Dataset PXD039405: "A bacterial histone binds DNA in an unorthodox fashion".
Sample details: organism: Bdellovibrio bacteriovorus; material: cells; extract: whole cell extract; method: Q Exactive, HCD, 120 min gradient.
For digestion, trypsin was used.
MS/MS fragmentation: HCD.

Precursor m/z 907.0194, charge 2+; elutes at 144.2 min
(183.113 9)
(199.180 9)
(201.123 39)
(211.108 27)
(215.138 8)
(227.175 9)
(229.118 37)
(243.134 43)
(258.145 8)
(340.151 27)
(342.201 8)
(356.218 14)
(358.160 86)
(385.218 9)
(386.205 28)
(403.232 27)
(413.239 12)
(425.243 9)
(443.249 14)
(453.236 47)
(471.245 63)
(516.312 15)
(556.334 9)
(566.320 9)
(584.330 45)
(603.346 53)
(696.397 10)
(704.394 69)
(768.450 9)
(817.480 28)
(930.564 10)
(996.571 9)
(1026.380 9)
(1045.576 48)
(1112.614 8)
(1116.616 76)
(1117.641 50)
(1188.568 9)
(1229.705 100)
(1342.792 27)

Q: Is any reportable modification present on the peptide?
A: None to report.

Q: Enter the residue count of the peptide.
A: It contains 16 residues.

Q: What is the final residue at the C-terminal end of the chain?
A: Lysine, symbol K.

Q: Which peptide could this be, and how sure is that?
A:
1. EVELILADLLTSIQQK (99%)

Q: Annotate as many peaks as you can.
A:
1229.71: y11
358.16: b3
1116.62: y10
704.39: y6
471.25: b4
603.35: y5
1045.58: y9
453.24: b4-H2O
584.33: b5
243.13: internal-EL
201.12: a2
229.12: b2
817.48: y7
386.21: y3-NH3
211.11: b2-H2O
340.15: b3-H2O
403.23: y3
1342.79: y12
516.31: y4
356.22: internal-ELI
443.25: a4
413.24: internal-ILAD
930.56: y8
996.57: b9
556.33: a5
227.18: internal-LI
768.45: b7
385.22: y3-H2O
199.18: internal-LI-CO
566.32: b5-H2O
342.20: internal-VEL
258.15: y2-NH3
215.14: internal-LT

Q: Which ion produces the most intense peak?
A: Ion: y11. m/z: 1229.705. Corresponds to the last 11 residues (LADLLTSIQQK), charge 1+.

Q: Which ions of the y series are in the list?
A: y3, y4, y5, y6, y7, y8, y9, y10, y11 and y12.

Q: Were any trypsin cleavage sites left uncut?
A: The peptide contains none.

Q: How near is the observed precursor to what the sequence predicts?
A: theoretical_mz=907.0195; error=-0.1 ppm.